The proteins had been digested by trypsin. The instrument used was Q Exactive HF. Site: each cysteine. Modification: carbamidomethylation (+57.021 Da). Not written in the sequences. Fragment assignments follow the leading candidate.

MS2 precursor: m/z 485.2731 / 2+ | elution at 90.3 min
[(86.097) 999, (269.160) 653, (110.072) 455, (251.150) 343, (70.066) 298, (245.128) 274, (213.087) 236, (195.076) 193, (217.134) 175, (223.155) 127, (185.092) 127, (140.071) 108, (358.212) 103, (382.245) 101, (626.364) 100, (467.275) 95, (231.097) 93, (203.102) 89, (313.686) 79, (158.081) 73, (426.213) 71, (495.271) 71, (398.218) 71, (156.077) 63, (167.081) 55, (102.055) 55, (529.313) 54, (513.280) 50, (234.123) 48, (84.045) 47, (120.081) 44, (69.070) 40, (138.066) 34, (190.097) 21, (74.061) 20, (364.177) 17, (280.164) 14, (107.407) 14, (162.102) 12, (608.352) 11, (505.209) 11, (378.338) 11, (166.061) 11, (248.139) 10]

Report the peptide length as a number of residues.
Number of residues: 8.

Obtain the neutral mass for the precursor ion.
The m/z less the proton mass (1.00728), all multiplied by 2, is 968.532 Da.

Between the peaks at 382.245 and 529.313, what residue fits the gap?
The gap amounts to 147.068; the matching residue is phenylalanine (F) at residue mass 147.068.

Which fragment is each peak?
[(269.16, "y2 +HL"), (382.25, "y3 +L"), (529.31, "y4 +F"), (626.36, "y5 +P"), (313.69, "y5(2+)"), (231.10, "b2 +ET"), (251.15, "y2-18"), (213.09, "b2-18"), (102.06, "a1"), (203.10, "a2"), (217.13, "internal-PF-28"), (245.13, "internal-PF"), (358.21, "internal-IPF"), (398.22, "internal-FLH"), (495.27, "internal-PFLH"), (70.07, "imm. P"), (74.06, "imm. T"), (84.05, "imm. E-18"), (86.10, "imm. L/I"), (110.07, "imm. H"), (120.08, "imm. F")]

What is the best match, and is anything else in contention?
ETIPFLHL [99%]

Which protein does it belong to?
Fatty acid synthase subunit alpha (FAS2, P19097), residues 633 to 640.